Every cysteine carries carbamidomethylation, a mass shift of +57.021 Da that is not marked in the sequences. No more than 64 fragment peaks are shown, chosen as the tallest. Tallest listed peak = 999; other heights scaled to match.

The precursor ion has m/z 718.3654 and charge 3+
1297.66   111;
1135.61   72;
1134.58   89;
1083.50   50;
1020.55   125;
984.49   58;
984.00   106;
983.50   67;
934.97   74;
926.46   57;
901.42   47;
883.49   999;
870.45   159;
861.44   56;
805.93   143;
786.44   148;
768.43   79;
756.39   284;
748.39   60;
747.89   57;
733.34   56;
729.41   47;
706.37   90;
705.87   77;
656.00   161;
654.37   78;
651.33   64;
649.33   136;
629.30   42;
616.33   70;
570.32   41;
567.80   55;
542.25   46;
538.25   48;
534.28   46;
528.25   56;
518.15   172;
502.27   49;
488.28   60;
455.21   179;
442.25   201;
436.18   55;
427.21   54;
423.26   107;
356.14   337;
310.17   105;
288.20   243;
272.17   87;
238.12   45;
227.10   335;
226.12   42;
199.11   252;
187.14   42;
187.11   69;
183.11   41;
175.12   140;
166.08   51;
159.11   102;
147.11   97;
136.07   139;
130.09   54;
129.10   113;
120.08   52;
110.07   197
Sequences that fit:
#1 VSPEEVTIYNHPGIQAELR picked at isotope +1 (90%)
Bonds covered: 16 of 18
Source protein: Nuclear pore membrane glycoprotein 210 (NUP210, Q8TEM1)
Peak identities: imm. H 110.07; imm. Y 136.07; a(2) 159.11; y(1) 175.12; b(2) 187.11; int PE-28 199.11; int PE 227.10; y(2) 288.20; int PEE 356.14; y(8)^2+ 442.25; int PEEV 455.21; y(4) 488.28; int IYNH 528.25; y(10)^2+ 567.80; y(5) 616.33; y(11)^2+ 649.33; y(17)^3+ 656.00; y(12)^2+ 705.87; y(12)^2+ isotope 706.37; y(6) 729.41; y(13)-17^2+ 747.89; y(13)-17^2+ isotope 748.39; y(13)^2+ 756.39; y(7)-18 768.43; y(7) 786.44; y(14)^2+ 805.93; y(15)-18^2+ 861.44; y(15)^2+ 870.45; y(8) 883.49; y(16)-17^2+ 926.46; y(16)^2+ 934.97; y(17)^2+ 983.50; y(17)^2+ isotope 984.00; y(9) 1020.55; y(10) 1134.58; y(11) 1297.66

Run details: Material from Homo sapiens was analysed. Digestion enzyme: trypsin. Precursor fragmentation: HCD.